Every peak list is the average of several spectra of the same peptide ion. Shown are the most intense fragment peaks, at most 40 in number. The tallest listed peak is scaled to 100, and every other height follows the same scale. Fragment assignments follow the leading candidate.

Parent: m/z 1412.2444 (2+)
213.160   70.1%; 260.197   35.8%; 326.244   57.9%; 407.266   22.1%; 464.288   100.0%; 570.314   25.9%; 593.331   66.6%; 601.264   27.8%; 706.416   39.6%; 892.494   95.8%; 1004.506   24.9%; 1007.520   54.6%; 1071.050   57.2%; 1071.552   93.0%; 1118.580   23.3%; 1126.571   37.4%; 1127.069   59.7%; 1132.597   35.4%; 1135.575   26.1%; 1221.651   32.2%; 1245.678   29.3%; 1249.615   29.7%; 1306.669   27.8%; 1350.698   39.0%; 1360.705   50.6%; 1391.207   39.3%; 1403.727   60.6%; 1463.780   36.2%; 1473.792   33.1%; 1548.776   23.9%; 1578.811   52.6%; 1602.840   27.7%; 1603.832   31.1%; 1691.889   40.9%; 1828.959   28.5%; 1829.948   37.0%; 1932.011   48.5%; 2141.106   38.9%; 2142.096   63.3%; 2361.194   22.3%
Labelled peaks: 260.20: y2 +LK | 407.27: y3 +F | 464.29: y4 +G | 593.33: y5 +E | 706.42: y6 +L | 892.49: y7 +W | 1007.52: y8 +D | 1221.65: y10 +TI | 1350.70: y11 +E | 1463.78: y12 +I | 1578.81: y13 +D | 1691.89: y14 +L | 1828.96: y15 +H | 2141.11: y18 +PTN | 1071.05: y18++ | 1135.58: y19++ +E | 1249.62: y21++ +LD | 213.16: b2 +VL | 326.24: b3 +L | 1132.60: b10 | 1245.68: b11 +L | 1360.71: b12 +D | 1473.79: b13 +I | 1602.84: b14 +E | 1932.01: b17 +TID | 1126.57: y19-H2O++ | 1127.07: y19-NH3++ | 1403.73: precursor-NH3++ | 1071.55: y18++ isotope | 1603.83: b14 isotope | 1829.95: y15 isotope | 2142.10: y18 isotope
Top candidate: VLLLDEPTNHLDIETIDWLEGFLK
Reliability: very high
Modified residues: none
Calculated mass: 2822.4742 Da
Source protein: ATP-binding protein Uup (uup, P43672)
Protein's organism: Escherichia coli
Order not fixed by the main ion series: V1-L2, L4-D5, P7-N9, T15-I16, L23-K24

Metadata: The sample was sourced from Escherichia coli. Fragmentation technique: HCD.